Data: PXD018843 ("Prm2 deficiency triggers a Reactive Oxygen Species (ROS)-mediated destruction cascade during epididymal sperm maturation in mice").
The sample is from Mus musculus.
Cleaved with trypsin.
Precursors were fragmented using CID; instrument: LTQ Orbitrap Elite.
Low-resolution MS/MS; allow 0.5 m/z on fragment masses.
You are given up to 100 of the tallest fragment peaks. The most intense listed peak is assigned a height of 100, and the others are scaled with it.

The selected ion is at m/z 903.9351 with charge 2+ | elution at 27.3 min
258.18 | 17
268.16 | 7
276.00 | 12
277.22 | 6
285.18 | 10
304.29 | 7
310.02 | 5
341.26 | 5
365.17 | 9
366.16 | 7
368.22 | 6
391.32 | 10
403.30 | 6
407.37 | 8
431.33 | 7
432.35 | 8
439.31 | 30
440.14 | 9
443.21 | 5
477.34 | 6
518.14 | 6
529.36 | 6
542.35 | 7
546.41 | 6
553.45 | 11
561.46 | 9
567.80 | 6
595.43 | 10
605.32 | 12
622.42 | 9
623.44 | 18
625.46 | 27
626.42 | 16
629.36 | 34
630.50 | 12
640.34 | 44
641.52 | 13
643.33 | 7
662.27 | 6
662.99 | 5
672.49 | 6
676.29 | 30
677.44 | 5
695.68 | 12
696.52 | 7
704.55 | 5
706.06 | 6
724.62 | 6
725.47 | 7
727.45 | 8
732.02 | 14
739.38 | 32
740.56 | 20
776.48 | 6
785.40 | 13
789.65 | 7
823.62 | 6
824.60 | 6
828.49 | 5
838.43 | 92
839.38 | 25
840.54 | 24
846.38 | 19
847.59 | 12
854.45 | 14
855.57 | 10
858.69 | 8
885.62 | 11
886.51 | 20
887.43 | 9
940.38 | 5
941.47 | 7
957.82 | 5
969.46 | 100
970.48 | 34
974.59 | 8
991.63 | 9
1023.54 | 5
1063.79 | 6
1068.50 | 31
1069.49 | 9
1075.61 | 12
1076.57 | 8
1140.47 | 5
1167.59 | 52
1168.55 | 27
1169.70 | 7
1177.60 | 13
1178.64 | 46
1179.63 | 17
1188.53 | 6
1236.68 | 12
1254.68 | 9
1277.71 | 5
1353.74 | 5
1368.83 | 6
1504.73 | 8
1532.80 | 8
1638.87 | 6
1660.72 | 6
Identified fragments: 439.31: y3 +YEK | 553.45: y4 +N | 640.34: y5 +S | 739.38: y6 +V | 838.43: y7 +V | 477.34: y8^2 +D | 1178.64: y10 +PQ | 732.02: y12^2 +QR | 789.65: y13^2 +D | 629.36: b5 | 854.45: b7 +PQ | 969.46: b8 +D | 1068.50: b9 +V | 1167.59: b10 +V | 1254.68: b11 +S | 1660.72: b14 +NYE | 258.18: y2-18 | 1236.68: b11-18 | 941.47: a8 | 440.14: y3 M+1 | 630.50: b5 M+1 | 641.52: y5 M+1 | 740.56: y6 M+1 | 839.38: y7 M+1 | 855.57: b7 M+1 | 970.48: b8 M+1 | 1069.49: b9 M+1 | 1168.55: b10 M+1 | 1179.63: y10 M+1
Peptide: TQDQRPQDVVSNYEK, 99%
Calculated mass: 1805.8544 Da
Matched intensity: 54%
Source protein: Mitochondria-eating protein (Spata18, Q0P557)
Residues: 204-218
Species: Mus musculus